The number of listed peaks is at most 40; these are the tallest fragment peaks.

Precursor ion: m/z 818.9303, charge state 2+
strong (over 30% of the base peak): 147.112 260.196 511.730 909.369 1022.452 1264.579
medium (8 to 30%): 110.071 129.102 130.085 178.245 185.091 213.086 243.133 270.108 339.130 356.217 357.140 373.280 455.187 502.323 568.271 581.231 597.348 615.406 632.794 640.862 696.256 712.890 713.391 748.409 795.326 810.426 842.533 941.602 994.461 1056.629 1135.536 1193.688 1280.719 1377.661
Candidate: (+26)-DAGSSHDVNIIELIK
Confidence: more likely than not
Precursor neutral mass: 1635.846 Da
Assigned peaks: imm H at 110.071, y1-H2O at 129.102, y1-NH3 at 130.085, y1 at 147.112, a2 at 185.091, b2 at 213.086, int IE at 243.133, y2 at 260.196, b3 at 270.108, b4-H2O at 339.130, int IIE at 356.217, b4 at 357.140, y3 at 373.280, b9^2 at 455.187, y4 at 502.323, b10^2 at 511.730, b11^2 at 568.271, b6 at 581.231, y10^2 at 597.348, y5 at 615.406, b12^2 at 632.794, y11^2 at 640.862, b7 at 696.256, y13^2 at 712.890, y13^2 isotope at 713.391, y14^2 at 748.409, b8 at 795.326, y7 at 842.533, b9 at 909.369, y8 at 941.602, a10 at 994.461, b10 at 1022.452, y9 at 1056.629, b11 at 1135.536, y10 at 1193.688, b12 at 1264.579, y11 at 1280.719, b13 at 1377.661

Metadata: The biological source of the sample is Prevotella intermedia ATCC 25611 = DSM 20706. Experimental condition: strain: ATCC 25611. Proteolysis was carried out with trypsin. The experiment used Orbitrap Fusion Lumos as its mass spectrometer.